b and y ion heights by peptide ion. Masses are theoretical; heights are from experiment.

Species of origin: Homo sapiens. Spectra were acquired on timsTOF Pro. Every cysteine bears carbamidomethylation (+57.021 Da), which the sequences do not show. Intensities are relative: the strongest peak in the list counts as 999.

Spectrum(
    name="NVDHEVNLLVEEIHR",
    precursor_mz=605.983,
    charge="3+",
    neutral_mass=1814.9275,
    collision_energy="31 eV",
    peaks={312.178: (828, "y2"), 404.683: (999, "b7++"), 425.262: (286, "y3"), 448.253: (670, "y7++"), 554.305: (426, "y4"), 567.301: (597, "b10++"), 595.247: (311, "b5"), 683.347: (390, "y5"), 694.315: (627, "b6"), 744.402: (591, "y12++"), 782.416: (962, "y6"), 801.915: (396, "y13++"), 808.358: (475, "b7"), 821.415: (457, "b14++"), 895.500: (286, "y7"), 921.442: (360, "b8"), 1008.584: (353, "y8"), 1133.595: (299, "b10")}
)

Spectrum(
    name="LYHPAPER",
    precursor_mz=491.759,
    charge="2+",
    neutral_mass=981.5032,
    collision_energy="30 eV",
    peaks={401.214: (333, "y3"), 414.214: (282, "b3"), 472.251: (179, "y4"), 569.304: (999, "y5"), 706.363: (157, "y6")}
)

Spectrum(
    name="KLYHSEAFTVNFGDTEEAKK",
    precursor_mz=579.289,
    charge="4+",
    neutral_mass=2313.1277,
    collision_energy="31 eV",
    peaks={271.658: (117, "b4++"), 275.208: (113, "y2"), 315.174: (83, "b5++"), 346.245: (153, "y3"), 353.193: (97, "y6++"), 379.695: (71, "b6++"), 405.250: (90, "b3"), 410.706: (60, "y7++"), 415.214: (113, "b7++"), 439.217: (91, "y8++"), 475.287: (71, "y4"), 488.748: (264, "b8++"), 512.751: (298, "y9++"), 539.272: (141, "b9++"), 542.309: (50, "b4"), 569.772: (66, "y10++"), 588.806: (89, "b10++"), 604.330: (235, "y5"), 619.307: (59, "y11++"), 629.341: (79, "b5"), 645.828: (177, "b11++"), 705.378: (270, "y6"), 719.362: (35, "b12++"), 743.365: (60, "y13++"), 758.383: (115, "b6"), 805.386: (59, "b14++"), 820.405: (264, "y7"), 829.420: (220, "b7"), 843.404: (51, "y15++"), 877.426: (999, "y8"), 920.431: (46, "b16++"), 976.489: (95, "b8"), 1020.471: (46, "b18++"), 1024.495: (92, "y9"), 1077.536: (47, "b9"), 1138.537: (95, "y10"), 1176.605: (79, "b10"), 1237.606: (28, "y11"), 1290.648: (33, "b11")}
)

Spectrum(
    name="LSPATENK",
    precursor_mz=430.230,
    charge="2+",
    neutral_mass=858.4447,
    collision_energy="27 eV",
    peaks={298.176: (689, "b3"), 390.198: (668, "y3"), 470.261: (641, "b5"), 491.246: (586, "y4"), 562.283: (634, "y5"), 659.336: (999, "y6"), 713.346: (462, "b7"), 746.368: (613, "y7")}
)

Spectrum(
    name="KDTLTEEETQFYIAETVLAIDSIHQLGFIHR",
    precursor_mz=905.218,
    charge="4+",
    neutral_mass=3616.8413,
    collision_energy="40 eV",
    peaks={504.280: (276, "y8++"), 661.809: (397, "b11++"), 753.912: (730, "y13++"), 799.883: (949, "b13++"), 817.394: (397, "b7"), 870.494: (227, "y7"), 910.513: (999, "y16++"), 1010.552: (701, "y18++"), 1148.626: (517, "y20++"), 1322.611: (453, "b11")}
)